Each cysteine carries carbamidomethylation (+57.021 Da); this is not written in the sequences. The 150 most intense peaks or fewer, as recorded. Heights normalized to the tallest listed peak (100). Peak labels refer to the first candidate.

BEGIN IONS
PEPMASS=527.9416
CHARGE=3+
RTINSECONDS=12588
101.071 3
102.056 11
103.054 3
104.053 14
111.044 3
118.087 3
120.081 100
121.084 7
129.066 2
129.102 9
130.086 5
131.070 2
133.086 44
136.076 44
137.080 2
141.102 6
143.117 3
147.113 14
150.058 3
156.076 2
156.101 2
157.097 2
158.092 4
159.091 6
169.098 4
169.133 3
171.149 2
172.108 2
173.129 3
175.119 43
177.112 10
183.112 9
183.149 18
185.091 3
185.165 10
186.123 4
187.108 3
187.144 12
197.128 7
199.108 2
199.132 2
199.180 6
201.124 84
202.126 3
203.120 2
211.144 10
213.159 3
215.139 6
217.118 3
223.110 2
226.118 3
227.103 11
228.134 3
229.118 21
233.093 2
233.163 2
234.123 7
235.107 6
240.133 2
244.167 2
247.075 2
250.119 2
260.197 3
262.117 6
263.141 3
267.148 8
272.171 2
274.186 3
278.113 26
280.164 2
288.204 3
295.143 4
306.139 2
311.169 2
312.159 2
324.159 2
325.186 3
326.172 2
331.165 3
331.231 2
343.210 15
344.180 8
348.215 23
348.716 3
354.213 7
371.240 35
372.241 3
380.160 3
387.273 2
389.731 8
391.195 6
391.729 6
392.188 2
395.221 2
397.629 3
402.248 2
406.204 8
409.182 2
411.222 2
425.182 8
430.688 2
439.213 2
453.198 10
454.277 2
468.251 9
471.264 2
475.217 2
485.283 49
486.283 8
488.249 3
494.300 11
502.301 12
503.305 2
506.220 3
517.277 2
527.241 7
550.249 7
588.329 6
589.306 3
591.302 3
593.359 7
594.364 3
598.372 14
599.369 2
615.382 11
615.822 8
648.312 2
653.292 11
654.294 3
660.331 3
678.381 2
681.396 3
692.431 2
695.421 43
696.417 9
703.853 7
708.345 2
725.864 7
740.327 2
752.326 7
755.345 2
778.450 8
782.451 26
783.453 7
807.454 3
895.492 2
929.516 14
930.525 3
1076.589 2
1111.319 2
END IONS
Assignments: {"175.119": "y1", "274.186": "y2", "371.240": "y3", "186.123": "y3 2+", "485.283": "y4", "598.372": "y5", "695.421": "y6", "348.215": "y6 2+", "782.451": "y7", "391.729": "y7 2+", "929.516": "y8", "1076.589": "y9", "229.118": "b2", "506.220": "b4", "653.292": "b5", "158.092": "y1-NH3", "354.213": "y3-NH3", "468.251": "y4-NH3", "201.124": "a2", "157.097": "internal SP-CO", "169.133": "internal PV-CO", "183.149": "internal PL-CO", "185.091": "internal SP", "197.128": "internal PV", "211.144": "internal PL", "228.134": "internal LN", "234.123": "internal NF-CO", "235.107": "internal FS", "250.119": "internal YN-CO", "262.117": "internal NF", "267.148": "internal FF-CO", "278.113": "internal YN", "295.143": "internal FF", "311.169": "internal NPV", "325.186": "internal PLN", "391.195": "internal IYN", "425.182": "internal YNF", "120.081": "imm(F)", "136.076": "imm(Y)", "121.084": "imm(F) iso1", "137.080": "imm(Y) iso1", "202.126": "a2 iso1", "348.716": "y6 2+ iso1", "372.241": "y3 iso1", "486.283": "y4 iso1", "654.294": "b5 iso1", "783.453": "y7 iso1", "930.525": "y8 iso1"}
Possible sequences:
1) DIYNFFSPLNPVR	0.99
Mods: none | Formula: C75H108N18O20 | Error: +2.7 ppm | Share of listed intensity explained: 59% | Bond coverage: 10 of 12 | Observed mass: 1580.803 Da | Residues whose order the peaks leave open: D1-I2, Y3-N4

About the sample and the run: Organism: Homo sapiens. Sample details: material: colorectal tissue, microdissected cells (FFPE); clinical group: cancer. Peptide fragmentation: HCD.